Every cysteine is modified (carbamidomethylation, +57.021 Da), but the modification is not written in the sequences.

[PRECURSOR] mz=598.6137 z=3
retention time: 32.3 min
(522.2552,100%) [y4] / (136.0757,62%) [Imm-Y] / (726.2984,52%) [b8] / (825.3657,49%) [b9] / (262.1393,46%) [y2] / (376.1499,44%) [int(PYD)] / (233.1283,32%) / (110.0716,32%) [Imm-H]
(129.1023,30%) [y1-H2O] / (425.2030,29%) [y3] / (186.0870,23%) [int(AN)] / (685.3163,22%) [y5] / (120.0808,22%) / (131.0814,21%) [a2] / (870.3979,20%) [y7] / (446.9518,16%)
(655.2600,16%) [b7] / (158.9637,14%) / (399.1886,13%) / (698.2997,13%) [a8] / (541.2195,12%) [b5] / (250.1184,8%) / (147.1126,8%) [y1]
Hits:
* SANMHGGAVVANYPYDK, very strong
Calculated monoisotopic mass: 1792.8203 Da; Precursor error: -0.6 ppm; Matched intensity: 85%; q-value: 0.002; Protein match: Carboxypeptidase N catalytic chain (Cpn1, Q9JJN5); Position in protein: 212-228; Protein's organism: Mus musculus; Specificity: one end was not made by the enzyme; Residues the ladder does not order: S1-H5, A11-N12

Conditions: Biological source: Mus musculus. Sample details: strain: CD1; material: plasma; extract: heparin-bound fraction; health: normal pancreas. Cleaved with trypsin. Acquisition was done on Q Exactive.